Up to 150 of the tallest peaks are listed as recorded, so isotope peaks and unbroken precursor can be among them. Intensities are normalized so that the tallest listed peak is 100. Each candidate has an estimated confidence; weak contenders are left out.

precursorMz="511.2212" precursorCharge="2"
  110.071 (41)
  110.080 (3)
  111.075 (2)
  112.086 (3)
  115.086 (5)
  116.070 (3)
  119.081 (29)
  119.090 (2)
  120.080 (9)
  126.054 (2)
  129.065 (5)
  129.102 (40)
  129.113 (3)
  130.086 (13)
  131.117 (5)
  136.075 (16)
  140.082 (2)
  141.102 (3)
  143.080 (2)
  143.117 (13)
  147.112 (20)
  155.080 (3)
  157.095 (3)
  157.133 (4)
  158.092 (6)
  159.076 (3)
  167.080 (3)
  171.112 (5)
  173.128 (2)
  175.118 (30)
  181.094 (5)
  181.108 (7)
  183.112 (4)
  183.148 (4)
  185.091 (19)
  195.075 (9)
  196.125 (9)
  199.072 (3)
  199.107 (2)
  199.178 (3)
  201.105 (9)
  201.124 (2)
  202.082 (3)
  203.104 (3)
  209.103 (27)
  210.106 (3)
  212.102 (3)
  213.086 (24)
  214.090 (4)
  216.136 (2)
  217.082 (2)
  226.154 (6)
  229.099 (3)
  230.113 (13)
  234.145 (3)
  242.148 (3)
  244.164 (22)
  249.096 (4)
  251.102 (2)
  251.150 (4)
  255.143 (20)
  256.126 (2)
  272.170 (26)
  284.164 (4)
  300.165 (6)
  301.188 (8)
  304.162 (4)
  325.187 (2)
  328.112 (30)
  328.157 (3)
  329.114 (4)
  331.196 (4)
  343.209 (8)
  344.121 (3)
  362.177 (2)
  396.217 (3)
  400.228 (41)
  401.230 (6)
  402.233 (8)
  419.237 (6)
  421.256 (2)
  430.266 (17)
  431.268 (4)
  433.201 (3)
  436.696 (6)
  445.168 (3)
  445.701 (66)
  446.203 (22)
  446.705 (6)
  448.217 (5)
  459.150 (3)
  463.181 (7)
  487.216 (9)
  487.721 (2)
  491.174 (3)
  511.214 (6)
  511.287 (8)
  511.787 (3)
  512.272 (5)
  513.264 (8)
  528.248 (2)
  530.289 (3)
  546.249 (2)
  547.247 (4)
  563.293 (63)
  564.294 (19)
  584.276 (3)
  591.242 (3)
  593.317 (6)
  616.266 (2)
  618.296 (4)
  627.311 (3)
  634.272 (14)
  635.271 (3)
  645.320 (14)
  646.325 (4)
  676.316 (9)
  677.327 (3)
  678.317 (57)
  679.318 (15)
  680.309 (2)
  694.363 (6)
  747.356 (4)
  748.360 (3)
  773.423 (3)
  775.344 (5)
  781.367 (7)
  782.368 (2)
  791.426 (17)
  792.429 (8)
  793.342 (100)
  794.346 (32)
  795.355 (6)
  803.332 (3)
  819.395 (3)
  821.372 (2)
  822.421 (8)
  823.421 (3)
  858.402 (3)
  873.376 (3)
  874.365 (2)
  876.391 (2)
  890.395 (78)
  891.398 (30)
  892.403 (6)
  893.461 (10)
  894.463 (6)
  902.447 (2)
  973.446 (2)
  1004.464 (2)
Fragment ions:
* 175.118 = y1
* 272.170 = y2
* 343.209 = y3
* 400.228 = y4
* 563.293 = y5
* 678.317 = y6
* 793.342 = y7
* 890.395 = y8
* 445.701 = y8++
* 229.099 = b2
* 459.150 = b4
* 158.092 = y1-NH3
* 255.143 = y2-NH3
* 873.376 = y8-NH3
* 436.696 = y8-H2O++
* 201.105 = a2
* 129.065 = int. GA
* 185.091 = int. PD-CO
* 213.086 = int. PD
* 328.112 = int. PDD
* 491.174 = int. PDDY
* 112.086 = R-NH3 immonium
* 129.113 = R immonium
* 136.075 = Y immonium
* 214.090 = int. PD 13C
* 329.114 = int. PDD 13C
* 401.230 = y4 13C
* 446.203 = y8++ 13C
* 446.705 = y8++ 13C2
* 564.294 = y5 13C
* 679.318 = y6 13C
* 794.346 = y7 13C
* 795.355 = y7 13C2
* 891.398 = y8 13C
* 892.403 = y8 13C2
Candidate: MPDDYGAPR (0.99)
Mods: none
Calculated monoisotopic mass: 1020.4335 Da
Intensity explained: 52%
Bond coverage: 8 of 8
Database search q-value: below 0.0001
Source protein: rRNA-processing protein FCF1 homolog (FCF1, Q9Y324)
Residues: 189-197
Taxon: Homo sapiens
Stretches of unproven order: none
Probably mixed in: HAPINSAQHLDNVDQTGPK (4+, m/z 511.25): y1 147.112, b2 209.103, y2 244.164, y3 301.188, y4 402.233, b4 419.237, y5 530.289, y6 645.320, y9 973.446

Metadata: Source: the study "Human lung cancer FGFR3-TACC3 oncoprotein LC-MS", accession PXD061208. This one is from Homo sapiens. The sample: strain: A549; material: cell lysate immunoprecipitate; extract: anti-FLAG immunoprecipitation. Proteolysis was carried out with trypsin. Instrument and fragmentation method: Orbitrap Exploris 480, HCD.